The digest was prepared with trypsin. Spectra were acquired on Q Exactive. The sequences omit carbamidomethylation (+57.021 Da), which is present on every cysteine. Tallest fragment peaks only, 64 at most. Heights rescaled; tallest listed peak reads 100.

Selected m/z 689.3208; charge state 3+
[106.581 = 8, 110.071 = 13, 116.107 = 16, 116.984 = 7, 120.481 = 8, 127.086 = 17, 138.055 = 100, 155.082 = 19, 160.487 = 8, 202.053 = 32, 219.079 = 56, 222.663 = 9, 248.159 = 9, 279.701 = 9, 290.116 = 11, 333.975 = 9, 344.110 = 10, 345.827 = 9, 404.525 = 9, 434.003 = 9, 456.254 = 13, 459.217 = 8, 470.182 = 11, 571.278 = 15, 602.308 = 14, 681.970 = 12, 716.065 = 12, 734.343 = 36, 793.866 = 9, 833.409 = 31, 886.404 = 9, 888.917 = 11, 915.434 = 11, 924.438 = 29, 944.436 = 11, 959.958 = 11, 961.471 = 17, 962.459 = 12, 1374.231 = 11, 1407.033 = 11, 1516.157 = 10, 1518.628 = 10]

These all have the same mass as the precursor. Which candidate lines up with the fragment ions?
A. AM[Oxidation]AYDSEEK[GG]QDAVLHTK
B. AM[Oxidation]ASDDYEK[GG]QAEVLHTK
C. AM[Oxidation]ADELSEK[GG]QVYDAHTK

C, sequence AM[Oxidation]ADELSEK[GG]QVYDAHTK. b and y ions that find a matching peak: 6 for A, 5 for B and 11 for C.

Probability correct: 99%
Fragment ions: 110.071: imm. H, 155.082: b2-CH4SO, 219.079: b2, 248.159: y2, 290.116: b3, 456.254: y4, 459.217: SEK[GG] internal, 571.278: y5, 602.308: y9++, 734.343: y6, 833.409: y7, 888.917: y14++, 915.434: y15-H2O++, 924.438: y15++, 944.436: y8-NH3, 961.471: y8